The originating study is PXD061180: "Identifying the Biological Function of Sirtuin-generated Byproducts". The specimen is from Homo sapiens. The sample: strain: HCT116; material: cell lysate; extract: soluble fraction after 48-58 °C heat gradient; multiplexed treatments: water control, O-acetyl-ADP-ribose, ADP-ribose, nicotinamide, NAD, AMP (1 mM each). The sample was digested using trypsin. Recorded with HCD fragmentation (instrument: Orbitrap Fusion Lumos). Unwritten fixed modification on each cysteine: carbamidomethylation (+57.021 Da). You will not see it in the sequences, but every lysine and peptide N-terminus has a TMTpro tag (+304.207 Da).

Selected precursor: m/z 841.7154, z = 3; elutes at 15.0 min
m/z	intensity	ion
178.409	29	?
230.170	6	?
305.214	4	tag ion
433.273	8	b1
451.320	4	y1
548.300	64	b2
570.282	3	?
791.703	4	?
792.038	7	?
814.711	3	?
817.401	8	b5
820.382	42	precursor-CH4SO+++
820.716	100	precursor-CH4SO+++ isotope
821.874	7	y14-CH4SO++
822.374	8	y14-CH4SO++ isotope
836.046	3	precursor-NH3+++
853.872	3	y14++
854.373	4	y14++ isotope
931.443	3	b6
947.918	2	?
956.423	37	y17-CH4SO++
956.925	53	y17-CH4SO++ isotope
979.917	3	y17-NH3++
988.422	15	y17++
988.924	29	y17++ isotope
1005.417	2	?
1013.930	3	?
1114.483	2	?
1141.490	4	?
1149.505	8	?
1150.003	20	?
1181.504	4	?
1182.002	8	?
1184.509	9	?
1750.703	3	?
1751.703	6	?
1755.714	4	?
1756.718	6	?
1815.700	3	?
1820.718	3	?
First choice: QDPGDNWEEGGGGGGGM[Oxidation]EK with a sodium ion in place of a proton (+21.982 Da); the site is not settled (very low)
Precursor neutral mass: 2522.124 Da